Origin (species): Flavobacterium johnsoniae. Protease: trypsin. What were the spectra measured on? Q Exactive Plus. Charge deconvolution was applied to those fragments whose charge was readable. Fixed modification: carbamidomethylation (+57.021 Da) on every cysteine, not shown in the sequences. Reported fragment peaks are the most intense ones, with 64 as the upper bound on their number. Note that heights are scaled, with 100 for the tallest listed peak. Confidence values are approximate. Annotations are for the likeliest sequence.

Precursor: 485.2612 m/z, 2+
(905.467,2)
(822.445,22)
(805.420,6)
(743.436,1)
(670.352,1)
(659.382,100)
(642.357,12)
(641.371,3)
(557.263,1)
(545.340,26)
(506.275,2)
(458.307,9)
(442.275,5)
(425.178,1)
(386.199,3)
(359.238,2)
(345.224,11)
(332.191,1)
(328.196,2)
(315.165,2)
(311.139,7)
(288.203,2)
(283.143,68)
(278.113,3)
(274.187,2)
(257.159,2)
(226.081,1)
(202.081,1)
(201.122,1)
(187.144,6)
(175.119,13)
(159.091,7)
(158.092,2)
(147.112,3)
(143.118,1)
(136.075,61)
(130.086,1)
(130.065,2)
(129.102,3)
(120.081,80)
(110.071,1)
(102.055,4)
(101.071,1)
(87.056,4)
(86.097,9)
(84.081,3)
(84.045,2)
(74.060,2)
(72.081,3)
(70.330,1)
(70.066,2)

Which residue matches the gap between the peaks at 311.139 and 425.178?
Gap of 114.039 observed, consistent with residue mass 114.043 for asparagine (N).

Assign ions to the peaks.
72.081 immonium V, 86.097 immonium L/I, 87.056 immonium N, 120.081 immonium F, 136.075 immonium Y, 158.092 y1-NH3, 175.119 y1, 201.122 SL internal, 202.081 NS internal, 257.159 y2-NH3, 274.187 y2, 278.113 YN internal, 283.143 a2, 311.139 b2, 315.165 NSL internal, 328.196 y3-NH3, 345.224 y3, 386.199 NSLA internal, 425.178 b3, 458.307 y4, 545.340 y5, 641.371 y6-H2O, 642.357 y6-NH3, 659.382 y6, 805.420 y7-NH3, 822.445 y7

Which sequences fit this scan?
FYNSLAVR
How sure: 99%

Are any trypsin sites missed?
Missed cleavages: none.

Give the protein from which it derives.
T9SS C-terminal target domain-containing protein (SAMN05444388_108162, A0A1M6PPE8), residues 252 to 259 (other genes whose proteins hold it: 1).

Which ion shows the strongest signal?
The peak at m/z 659.382 is the ion y6, which here means the last 6 residues (NSLAVR), charge 1+.